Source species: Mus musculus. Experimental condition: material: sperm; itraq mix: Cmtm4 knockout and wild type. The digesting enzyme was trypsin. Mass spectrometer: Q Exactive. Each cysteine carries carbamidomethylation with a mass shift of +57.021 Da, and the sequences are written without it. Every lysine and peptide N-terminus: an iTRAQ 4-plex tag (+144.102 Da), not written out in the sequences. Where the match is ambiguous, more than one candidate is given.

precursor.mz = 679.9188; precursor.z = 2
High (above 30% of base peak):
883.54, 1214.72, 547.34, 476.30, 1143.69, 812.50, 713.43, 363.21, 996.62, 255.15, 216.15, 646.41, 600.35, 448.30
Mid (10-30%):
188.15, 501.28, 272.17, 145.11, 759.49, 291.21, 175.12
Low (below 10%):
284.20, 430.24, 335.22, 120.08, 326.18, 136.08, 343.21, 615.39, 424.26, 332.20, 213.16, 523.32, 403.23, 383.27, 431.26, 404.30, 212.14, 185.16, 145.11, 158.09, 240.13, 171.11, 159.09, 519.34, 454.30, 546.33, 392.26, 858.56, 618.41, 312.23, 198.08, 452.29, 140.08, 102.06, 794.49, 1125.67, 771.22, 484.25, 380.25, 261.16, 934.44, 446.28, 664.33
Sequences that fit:
1) AFLAVLVASAPR - 99%
Modified residues: only the fixed ones
Chemical formula: C61[13C]3H107N16[15N]O15
Bond coverage: 11 of 11
Protein's organism: Mus musculus
Neutral mass: 1357.823 Da
Stretches of unproven order: none
Peak identities:
175.12 y1
272.17 y2
343.21 y3
430.24 y4
501.28 y5
600.35 y6
713.43 y7
812.50 y8
883.54 y9
996.62 y10
1143.69 y11
216.15 b1
363.21 b2
476.30 b3
547.34 b4
646.41 b5
759.49 b6
858.56 b7
158.09 y1-NH3
255.15 y2-NH3
326.18 y3-NH3
484.25 y5-NH3
794.49 y8-H2O
1125.67 y11-H2O
188.15 a1
335.22 a2
448.30 a3
519.34 a4
618.41 a5
171.11 AV internal
185.16 VL-CO internal
213.16 VL internal
261.16 FL internal
284.20 LAV internal
312.23 VLV internal
332.20 FLA internal
383.27 AVLV internal
431.26 FLAV internal
120.08 imm. F
145.11 tag ion